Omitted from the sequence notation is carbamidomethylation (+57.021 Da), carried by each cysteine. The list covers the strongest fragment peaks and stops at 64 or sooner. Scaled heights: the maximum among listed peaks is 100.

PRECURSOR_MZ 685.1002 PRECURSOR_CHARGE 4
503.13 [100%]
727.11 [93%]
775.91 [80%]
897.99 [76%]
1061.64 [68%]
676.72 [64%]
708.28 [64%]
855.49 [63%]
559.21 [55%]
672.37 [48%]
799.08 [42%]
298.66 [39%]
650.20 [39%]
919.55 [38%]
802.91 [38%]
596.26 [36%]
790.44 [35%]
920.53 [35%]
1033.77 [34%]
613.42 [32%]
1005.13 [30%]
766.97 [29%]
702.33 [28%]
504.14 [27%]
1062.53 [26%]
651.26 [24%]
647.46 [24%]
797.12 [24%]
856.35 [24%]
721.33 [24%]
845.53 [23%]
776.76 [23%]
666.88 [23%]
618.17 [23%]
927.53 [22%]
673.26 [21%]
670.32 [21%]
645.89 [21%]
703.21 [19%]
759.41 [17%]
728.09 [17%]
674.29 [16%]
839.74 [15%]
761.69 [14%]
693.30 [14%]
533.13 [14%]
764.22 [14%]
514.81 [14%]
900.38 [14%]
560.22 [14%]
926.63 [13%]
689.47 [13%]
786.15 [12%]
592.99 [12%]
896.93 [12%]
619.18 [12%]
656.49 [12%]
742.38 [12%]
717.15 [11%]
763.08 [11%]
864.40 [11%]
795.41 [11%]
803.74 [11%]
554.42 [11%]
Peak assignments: 514.81 = y_9++ | 533.13 = b_13+++ or b_9++ | 559.21 = y_5 | 560.22 = y_5 13C | 613.42 = b_15+++ | 672.37 = y_6 | 673.26 = y_6 13C | 727.11 = b_18+++ | 799.08 = b_13++ | 802.91 = b_20+++ | 855.49 = b_14++ | 900.38 = y_8 | 919.55 = b_15++ | 1033.77 = b_17++
Ranked matches:
1. YALKDTDEEVREFLQNNLNLQGK, 99%
Modified residues: none | Matched intensity: 28% | Neutral mass: 2736.372 Da

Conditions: Cleaved with trypsin. Fragmented using CID. Fragments were measured at unit resolution, so match them within 0.5 m/z.